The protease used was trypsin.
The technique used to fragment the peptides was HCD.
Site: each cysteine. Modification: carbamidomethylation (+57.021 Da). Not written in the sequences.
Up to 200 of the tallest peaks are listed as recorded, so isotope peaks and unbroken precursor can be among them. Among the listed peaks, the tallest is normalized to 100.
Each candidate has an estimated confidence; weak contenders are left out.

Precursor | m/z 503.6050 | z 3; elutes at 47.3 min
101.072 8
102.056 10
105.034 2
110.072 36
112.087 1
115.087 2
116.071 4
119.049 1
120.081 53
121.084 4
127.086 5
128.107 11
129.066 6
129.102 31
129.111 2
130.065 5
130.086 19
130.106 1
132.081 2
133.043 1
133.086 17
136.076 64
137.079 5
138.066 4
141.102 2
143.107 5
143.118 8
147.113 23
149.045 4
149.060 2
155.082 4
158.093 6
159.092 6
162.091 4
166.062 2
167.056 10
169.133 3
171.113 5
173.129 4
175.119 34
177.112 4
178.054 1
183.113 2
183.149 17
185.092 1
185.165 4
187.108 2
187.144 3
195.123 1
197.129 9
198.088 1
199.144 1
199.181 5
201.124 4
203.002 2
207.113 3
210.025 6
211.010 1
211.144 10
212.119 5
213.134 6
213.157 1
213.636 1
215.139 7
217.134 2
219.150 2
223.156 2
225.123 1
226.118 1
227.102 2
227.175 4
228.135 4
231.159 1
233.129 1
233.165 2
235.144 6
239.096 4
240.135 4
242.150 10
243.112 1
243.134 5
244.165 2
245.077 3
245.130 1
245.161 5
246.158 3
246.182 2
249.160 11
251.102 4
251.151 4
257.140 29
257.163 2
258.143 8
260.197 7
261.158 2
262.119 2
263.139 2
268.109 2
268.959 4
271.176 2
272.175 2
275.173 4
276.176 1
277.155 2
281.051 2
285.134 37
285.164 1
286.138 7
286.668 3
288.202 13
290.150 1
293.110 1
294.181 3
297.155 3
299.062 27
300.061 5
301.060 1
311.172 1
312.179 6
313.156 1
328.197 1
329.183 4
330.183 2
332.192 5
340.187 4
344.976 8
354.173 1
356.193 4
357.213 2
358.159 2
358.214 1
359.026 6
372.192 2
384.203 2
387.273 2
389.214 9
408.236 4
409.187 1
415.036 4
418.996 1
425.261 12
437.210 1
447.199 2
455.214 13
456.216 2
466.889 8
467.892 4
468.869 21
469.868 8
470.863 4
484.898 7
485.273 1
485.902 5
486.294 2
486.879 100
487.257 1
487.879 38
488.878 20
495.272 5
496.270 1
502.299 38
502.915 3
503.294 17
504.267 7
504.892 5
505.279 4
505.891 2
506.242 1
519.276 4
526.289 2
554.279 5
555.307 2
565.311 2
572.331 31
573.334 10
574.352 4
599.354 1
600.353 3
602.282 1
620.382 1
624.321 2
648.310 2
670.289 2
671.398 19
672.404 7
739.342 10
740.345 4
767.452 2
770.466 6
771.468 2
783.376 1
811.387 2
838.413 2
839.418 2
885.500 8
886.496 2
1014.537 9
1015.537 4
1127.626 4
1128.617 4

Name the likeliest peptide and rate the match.
1. HFPLEDVVFHLR: secure, 99%

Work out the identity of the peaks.
102.06 is immonium E; 110.07 is immonium H; 112.09 is immonium R-17; 120.08 is immonium F; 121.08 is immonium F 13C; 158.09 is y1-17; 175.12 is y1; 213.13 is y3(2+); 213.64 is y3(2+) 13C; 257.14 is a2; 258.14 is a2 13C; 271.18 is y2-17; 285.13 is b2; 286.14 is b2 13C; 286.67 is y4(2+); 288.20 is y2; 340.19 is internal PLE; 358.16 is internal LED; 358.21 is internal FPL; 384.20 is internal VFH; 408.24 is y3-17; 425.26 is y3; 455.21 is internal PLED; 456.22 is internal PLED 13C; 487.26 is internal FPLE; 495.27 is b4; 554.28 is internal PLEDV; 555.31 is y4-17; 572.33 is y4; 573.33 is y4 13C; 624.32 is b5; 671.40 is y5; 672.40 is y5 13C; 739.34 is b6; 740.35 is b6 13C; 770.47 is y6; 771.47 is y6 13C; 838.41 is b7; 839.42 is b7 13C; 885.50 is y7; 886.50 is y7 13C; 1014.54 is y8; 1015.54 is y8 13C; 1127.63 is y9

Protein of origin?
Cilia- and flagella-associated protein 46 (CFAP46, Q8IYW2), residues 1232 to 1243.